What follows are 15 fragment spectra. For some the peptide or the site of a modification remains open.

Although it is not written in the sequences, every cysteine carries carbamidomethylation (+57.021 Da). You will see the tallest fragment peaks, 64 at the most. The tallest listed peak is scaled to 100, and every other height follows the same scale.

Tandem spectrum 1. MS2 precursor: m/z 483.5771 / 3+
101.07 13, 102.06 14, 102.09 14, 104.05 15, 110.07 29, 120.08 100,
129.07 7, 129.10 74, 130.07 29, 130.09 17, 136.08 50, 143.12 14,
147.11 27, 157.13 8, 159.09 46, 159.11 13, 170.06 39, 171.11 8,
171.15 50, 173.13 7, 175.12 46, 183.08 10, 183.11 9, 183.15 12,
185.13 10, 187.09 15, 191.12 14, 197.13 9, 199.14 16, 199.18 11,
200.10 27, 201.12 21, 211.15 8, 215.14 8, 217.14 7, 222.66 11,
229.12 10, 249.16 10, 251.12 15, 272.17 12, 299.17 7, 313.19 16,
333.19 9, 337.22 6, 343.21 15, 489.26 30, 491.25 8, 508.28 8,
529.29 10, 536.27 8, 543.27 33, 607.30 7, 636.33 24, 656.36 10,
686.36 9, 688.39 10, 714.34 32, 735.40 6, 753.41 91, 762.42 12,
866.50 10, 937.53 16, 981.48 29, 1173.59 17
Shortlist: unknown
Precursor neutral mass: 1447.709 Da

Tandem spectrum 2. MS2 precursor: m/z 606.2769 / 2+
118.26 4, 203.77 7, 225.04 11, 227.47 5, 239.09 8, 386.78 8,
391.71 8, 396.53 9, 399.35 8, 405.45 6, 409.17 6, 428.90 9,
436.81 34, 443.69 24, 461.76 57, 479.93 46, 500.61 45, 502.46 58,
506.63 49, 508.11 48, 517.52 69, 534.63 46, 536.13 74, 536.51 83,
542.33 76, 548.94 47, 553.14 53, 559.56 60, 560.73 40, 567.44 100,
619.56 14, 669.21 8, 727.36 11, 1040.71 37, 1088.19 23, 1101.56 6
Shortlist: none found
Precursor neutral mass: 1210.539 Da

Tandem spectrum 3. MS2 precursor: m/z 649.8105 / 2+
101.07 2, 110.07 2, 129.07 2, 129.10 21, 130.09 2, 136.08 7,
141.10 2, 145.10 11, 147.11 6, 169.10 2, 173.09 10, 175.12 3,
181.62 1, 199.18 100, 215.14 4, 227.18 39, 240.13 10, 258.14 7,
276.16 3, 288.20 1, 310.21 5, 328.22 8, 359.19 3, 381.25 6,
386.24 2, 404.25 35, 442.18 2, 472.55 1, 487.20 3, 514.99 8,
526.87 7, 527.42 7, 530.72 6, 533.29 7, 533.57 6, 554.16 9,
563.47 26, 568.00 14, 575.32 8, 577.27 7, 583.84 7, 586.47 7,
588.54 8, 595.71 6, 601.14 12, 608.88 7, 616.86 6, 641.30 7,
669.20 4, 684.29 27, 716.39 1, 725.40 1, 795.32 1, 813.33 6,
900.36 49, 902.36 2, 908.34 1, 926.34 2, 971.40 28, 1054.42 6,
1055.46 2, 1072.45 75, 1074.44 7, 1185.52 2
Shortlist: no confident match
Precursor neutral mass: 1297.606 Da

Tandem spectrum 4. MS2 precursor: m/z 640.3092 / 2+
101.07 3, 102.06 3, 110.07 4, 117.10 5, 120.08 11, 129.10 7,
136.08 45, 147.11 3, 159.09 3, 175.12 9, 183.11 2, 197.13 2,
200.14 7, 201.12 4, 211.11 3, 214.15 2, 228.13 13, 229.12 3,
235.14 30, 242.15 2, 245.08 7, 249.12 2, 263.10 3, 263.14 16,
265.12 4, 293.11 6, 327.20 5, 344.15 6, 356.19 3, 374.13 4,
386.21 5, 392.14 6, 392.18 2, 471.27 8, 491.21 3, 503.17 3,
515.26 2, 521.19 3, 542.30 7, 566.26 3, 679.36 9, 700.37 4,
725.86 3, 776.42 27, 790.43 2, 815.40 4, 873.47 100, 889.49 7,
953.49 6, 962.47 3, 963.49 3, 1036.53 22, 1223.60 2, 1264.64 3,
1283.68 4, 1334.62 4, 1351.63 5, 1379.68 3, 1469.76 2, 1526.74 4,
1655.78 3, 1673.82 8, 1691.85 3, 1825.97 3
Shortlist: unknown
Precursor neutral mass: 1278.604 Da

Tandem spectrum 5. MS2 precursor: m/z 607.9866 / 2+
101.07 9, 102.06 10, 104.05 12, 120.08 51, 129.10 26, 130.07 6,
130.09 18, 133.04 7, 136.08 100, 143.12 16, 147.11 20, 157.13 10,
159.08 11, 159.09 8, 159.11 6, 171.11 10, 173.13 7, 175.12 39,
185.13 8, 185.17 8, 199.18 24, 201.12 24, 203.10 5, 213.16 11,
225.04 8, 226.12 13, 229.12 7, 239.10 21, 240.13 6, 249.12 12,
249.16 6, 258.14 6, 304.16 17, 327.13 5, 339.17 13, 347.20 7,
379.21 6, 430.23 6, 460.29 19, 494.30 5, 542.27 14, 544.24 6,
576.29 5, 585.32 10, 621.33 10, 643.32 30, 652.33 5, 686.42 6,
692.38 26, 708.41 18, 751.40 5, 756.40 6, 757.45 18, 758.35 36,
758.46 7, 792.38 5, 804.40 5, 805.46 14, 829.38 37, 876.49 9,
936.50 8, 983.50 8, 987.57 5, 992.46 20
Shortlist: unidentified
Precursor neutral mass: 1213.959 Da

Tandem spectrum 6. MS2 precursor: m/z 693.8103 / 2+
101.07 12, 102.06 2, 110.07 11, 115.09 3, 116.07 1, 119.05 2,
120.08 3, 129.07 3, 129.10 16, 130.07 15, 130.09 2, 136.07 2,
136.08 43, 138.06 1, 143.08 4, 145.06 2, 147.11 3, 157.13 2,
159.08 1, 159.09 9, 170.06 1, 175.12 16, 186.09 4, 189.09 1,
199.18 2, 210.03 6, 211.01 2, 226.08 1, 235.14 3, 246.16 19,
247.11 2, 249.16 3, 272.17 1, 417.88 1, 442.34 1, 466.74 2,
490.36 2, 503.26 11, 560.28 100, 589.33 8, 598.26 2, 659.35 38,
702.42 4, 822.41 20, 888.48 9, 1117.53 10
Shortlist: no reliable match
Precursor neutral mass: 1385.606 Da

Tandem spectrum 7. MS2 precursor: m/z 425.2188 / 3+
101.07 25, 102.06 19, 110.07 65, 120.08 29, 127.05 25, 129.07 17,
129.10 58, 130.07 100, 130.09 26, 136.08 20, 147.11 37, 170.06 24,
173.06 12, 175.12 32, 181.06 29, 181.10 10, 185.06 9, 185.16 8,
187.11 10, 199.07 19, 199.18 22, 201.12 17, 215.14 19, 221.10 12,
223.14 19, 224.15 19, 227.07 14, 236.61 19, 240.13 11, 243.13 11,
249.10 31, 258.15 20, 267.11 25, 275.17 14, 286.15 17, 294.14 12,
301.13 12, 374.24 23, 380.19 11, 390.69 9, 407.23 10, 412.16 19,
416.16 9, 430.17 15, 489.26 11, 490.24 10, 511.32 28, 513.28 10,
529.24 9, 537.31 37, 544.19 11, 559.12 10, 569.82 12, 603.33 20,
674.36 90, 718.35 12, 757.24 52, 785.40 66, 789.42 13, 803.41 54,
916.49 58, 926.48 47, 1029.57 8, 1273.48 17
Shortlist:
- EDLIEHYVQK (99%)
Modifications: none; Formula: C57H88N14O19; Backbone bonds with an ion: 8 of 9; Precursor neutral mass: 1272.635 Da; Order not shown by the fragments: E1-D2
Fragment annotation: 101.07 = immonium Q, 102.06 = a_1, 110.07 = immonium H, 129.10 = y_1-H2O, 130.09 = y_1-NH3, 136.08 = immonium Y, 147.11 = y_1, 227.07 = b_2-H2O, 258.15 = y_2-NH3, 275.17 = y_2, 374.24 = y_3, 380.19 = int. IEH, 412.16 = int. EHY-H2O, 430.17 = int. EHY, 529.24 = int. EHYV, 537.31 = y_4, 674.36 = y_5, 785.40 = y_6-H2O, 803.41 = y_6, 916.49 = y_7, 1029.57 = y_8

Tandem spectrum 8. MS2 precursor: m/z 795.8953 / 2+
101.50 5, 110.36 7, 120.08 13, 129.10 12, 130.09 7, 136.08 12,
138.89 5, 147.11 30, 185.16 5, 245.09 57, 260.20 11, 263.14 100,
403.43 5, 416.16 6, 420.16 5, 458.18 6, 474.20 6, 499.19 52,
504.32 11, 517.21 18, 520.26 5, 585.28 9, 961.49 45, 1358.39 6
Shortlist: no peptide assigned
Precursor neutral mass: 1589.776 Da

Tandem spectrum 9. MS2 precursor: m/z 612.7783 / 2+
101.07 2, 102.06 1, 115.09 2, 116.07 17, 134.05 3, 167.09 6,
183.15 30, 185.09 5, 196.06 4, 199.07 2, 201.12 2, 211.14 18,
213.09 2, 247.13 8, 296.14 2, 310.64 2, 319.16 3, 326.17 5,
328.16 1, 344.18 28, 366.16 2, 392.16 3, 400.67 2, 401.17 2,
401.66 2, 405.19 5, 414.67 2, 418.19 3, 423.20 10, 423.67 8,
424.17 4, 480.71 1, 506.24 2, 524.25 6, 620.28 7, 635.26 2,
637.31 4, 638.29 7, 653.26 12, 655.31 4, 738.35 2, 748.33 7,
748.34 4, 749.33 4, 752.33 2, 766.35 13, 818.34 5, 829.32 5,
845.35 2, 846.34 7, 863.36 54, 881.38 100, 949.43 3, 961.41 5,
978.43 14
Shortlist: no peptide assigned
Precursor neutral mass: 1223.542 Da

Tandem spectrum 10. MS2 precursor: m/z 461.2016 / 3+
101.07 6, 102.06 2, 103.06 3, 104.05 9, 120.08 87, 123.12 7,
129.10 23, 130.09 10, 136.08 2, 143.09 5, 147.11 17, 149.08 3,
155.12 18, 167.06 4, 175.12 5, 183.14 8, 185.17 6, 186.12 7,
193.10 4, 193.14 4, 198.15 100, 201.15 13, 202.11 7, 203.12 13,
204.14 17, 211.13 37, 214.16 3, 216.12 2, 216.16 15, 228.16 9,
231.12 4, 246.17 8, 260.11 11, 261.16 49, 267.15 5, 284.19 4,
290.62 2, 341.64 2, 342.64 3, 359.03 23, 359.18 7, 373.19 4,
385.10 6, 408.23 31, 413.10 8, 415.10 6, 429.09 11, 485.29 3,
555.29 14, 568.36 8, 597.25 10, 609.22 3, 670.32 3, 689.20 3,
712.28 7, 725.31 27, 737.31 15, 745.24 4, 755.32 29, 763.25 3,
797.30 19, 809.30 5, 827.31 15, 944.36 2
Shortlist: unidentified
Precursor neutral mass: 1380.583 Da

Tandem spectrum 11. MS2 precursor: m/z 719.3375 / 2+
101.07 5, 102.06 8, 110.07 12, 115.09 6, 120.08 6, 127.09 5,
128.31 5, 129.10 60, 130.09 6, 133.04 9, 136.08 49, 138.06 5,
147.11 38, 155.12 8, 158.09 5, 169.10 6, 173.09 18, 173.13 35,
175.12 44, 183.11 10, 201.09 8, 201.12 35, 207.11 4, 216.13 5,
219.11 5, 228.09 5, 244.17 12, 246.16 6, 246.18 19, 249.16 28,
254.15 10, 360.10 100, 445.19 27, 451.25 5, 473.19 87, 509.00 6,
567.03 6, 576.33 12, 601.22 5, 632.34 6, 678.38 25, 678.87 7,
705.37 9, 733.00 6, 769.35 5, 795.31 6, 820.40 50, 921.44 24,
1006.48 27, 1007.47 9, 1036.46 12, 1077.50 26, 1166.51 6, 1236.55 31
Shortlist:
- LSCAGESTAADSLR (80%)
Precursor neutral mass: 1436.660 Da
Fragment annotation: 102.06 = immonium E, 133.04 = immonium C(cam), 158.09 = y_1-NH3, 173.13 = a_2, 175.12 = y_1, 183.11 = b_2-H2O, 201.12 = b_2, 632.34 = y_6, 820.40 = y_8, 1006.48 = y_10, 1077.50 = y_11

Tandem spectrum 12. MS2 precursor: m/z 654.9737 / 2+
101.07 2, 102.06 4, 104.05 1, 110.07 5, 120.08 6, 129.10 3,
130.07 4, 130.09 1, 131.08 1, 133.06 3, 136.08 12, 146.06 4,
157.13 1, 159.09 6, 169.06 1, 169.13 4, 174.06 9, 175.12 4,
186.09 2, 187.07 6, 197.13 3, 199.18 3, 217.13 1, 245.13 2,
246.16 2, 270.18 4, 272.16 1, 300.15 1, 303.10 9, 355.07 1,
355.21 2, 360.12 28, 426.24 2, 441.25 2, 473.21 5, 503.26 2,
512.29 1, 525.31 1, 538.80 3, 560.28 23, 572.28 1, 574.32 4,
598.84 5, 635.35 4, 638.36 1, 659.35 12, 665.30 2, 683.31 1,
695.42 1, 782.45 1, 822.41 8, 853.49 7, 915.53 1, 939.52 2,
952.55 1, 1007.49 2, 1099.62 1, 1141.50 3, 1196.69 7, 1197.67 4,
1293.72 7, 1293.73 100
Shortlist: none found
Precursor neutral mass: 1307.933 Da

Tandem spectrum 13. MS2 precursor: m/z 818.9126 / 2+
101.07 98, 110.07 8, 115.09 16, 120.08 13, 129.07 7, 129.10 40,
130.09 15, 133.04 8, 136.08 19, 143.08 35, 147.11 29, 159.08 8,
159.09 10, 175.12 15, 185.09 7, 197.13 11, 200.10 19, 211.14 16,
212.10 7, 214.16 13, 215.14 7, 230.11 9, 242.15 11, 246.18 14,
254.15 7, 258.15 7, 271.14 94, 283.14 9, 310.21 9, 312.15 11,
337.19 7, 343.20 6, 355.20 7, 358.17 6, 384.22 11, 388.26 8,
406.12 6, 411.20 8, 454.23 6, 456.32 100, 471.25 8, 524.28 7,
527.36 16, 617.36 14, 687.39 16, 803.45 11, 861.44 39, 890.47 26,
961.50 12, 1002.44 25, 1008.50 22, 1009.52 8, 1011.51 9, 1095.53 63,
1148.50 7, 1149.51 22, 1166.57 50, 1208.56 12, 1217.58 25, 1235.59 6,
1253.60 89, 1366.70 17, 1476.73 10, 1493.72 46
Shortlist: not identified
Precursor neutral mass: 1635.811 Da

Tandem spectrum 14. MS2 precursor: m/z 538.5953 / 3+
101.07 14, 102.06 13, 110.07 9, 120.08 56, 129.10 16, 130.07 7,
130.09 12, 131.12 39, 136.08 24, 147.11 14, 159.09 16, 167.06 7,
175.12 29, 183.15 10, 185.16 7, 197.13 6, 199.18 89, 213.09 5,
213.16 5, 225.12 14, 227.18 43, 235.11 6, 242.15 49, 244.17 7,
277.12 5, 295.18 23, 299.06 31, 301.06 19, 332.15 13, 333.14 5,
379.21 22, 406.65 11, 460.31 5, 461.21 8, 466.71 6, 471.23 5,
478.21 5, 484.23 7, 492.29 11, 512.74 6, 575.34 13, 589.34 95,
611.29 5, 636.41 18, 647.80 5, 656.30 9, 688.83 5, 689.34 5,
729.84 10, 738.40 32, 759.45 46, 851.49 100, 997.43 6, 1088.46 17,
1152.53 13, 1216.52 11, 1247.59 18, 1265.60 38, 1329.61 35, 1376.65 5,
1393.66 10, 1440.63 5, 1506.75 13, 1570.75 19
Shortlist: no confident match
Precursor neutral mass: 1612.764 Da

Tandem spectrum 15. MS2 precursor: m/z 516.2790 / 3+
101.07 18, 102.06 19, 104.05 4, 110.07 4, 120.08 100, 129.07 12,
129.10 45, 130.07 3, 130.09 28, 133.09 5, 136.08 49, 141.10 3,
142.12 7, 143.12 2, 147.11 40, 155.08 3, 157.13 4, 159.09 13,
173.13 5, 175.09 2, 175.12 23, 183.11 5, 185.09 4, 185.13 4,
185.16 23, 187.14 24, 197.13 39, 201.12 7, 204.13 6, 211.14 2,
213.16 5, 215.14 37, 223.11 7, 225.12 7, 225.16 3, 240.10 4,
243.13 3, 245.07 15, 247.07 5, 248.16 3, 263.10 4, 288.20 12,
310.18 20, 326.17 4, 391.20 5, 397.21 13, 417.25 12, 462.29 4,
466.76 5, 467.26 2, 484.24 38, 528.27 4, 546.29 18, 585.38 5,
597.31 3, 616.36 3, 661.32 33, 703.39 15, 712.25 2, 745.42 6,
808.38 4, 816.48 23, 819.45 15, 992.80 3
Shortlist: no reliable match
Precursor neutral mass: 1545.815 Da

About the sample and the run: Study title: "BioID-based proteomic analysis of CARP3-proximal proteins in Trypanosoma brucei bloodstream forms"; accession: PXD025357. The sample was prepared from Trypanosoma brucei. Proteins were proteolysed with trypsin. Run on Q Exactive. Where isotope peaks gave a fragment's charge, it was converted to its singly charged m/z.